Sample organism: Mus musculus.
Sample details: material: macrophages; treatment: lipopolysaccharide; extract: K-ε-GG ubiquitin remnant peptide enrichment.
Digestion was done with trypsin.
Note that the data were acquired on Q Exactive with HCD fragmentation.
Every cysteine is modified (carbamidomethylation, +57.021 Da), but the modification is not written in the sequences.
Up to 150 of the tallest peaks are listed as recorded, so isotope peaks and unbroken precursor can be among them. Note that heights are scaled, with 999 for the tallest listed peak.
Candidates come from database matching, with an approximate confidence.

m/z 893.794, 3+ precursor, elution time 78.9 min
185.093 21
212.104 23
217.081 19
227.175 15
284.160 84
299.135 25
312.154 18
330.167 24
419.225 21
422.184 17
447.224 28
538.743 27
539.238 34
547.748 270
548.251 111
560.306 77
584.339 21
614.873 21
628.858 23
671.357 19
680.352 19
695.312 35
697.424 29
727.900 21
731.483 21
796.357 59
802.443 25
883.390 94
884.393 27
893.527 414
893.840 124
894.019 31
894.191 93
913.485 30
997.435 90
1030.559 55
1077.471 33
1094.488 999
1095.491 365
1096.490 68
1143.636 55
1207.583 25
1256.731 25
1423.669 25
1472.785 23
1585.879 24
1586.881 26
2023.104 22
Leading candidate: SPVYLK[GG]DLLLSEIPNSTSSVCSR
Confidence in the match: very high
PTMs: a diglycine remnant of ubiquitin on K6 | Molecular formula: C115H191N31O40S | Calculated monoisotopic mass: 2678.3585 Da | Explained intensity: 78% | Bonds covered: 15 of 22 | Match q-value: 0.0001 | Species: Mus musculus | Observed mass: 2678.360 Da | Residues whose order the peaks leave open: S1-P2, D7-L8, S11-E12, S18-V20, C21-R23
Ions assigned: {"185.093": "b(2)", "212.104": "int(PN)", "217.081": "int(SE)", "227.175": "int(LL)", "284.160": "b(3)", "299.135": "int(PNS)", "312.154": "int(LSE-H2O)", "330.167": "int(LSE)", "419.225": "a(4)", "422.184": "y(3)", "447.224": "b(4)", "538.743": "y(10)-H2O++", "539.238": "y(10)-NH3++", "547.748": "y(10)++", "548.251": "y(10)++ iso1", "560.306": "b(5)", "584.339": "int(LK[GG]DL)", "628.858": "b(10)++", "695.312": "y(6)", "727.900": "b(12)-H2O++", "796.357": "y(7)", "802.443": "b(6)", "883.390": "y(8)", "884.393": "y(8) iso1", "997.435": "y(9)", "1030.559": "b(8)", "1077.471": "y(10)-NH3", "1094.488": "y(10)", "1095.491": "y(10) iso1", "1096.490": "y(10) iso2", "1143.636": "b(9)", "1207.583": "y(11)", "1256.731": "b(10)", "1423.669": "y(13)", "1472.785": "b(12)", "1585.879": "b(13)", "1586.881": "b(13) iso1"}